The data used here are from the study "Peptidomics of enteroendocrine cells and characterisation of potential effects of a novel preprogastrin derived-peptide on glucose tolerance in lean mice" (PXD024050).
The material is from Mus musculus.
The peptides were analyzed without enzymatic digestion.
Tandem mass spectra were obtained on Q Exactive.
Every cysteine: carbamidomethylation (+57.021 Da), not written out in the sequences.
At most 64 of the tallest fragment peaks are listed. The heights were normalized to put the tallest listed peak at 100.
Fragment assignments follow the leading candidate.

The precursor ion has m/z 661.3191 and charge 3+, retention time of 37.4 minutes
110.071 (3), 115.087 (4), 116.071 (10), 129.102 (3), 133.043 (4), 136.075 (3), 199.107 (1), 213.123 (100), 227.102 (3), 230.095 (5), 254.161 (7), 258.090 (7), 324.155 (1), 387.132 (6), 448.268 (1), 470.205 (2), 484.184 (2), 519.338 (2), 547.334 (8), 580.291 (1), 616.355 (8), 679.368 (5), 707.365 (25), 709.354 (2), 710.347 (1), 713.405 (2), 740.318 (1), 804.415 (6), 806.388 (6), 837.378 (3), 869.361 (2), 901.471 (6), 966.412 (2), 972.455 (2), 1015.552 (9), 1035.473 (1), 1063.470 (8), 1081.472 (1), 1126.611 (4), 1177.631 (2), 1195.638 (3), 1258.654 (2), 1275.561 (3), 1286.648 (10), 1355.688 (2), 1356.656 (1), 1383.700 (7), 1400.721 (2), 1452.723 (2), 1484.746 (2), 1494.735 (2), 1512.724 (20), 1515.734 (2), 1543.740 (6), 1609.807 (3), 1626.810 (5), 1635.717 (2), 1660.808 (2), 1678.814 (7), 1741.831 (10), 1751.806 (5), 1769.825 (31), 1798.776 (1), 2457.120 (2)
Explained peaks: 116.07 y1 | 133.04 immonium C(cam) | 199.11 internal PE-CO | 213.12 y2 | 227.10 internal PE | 230.10 internal CP-CO | 254.16 b2 | 258.09 internal CP | 324.16 internal PEP | 387.13 internal CPE | 448.27 b4 | 470.21 y4 | 484.18 internal CPEP | 519.34 a5 | 547.33 b5 | 580.29 internal PPPKC | 679.37 a6 | 707.37 b6 | 804.42 b7 | 901.47 b8 | 966.41 y8-H2O | 1063.47 y9-H2O | 1081.47 y9 | 1126.61 b10 | 1258.65 a11 | 1286.65 b11 | 1383.70 b12 | 1484.75 a13 | 1494.74 b13-H2O | 1512.72 b13 | 1609.81 b14 | 1741.83 a15 | 1751.81 b15-H2O | 1769.83 b15
Likeliest peptide: RPPPVCPPPKCPEPCPP (prob. 99%)
Modifications: only the fixed ones
Chemical formula: C87H136N24O23S3
Calculated mass: 1980.9372 Da
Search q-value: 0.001
Protein match: Small proline-rich protein 2A1 (Sprr2a1, Q9CQK8)
Observed mass: 1980.935 Da
Residues the ladder does not order: R1-P2, P9-K10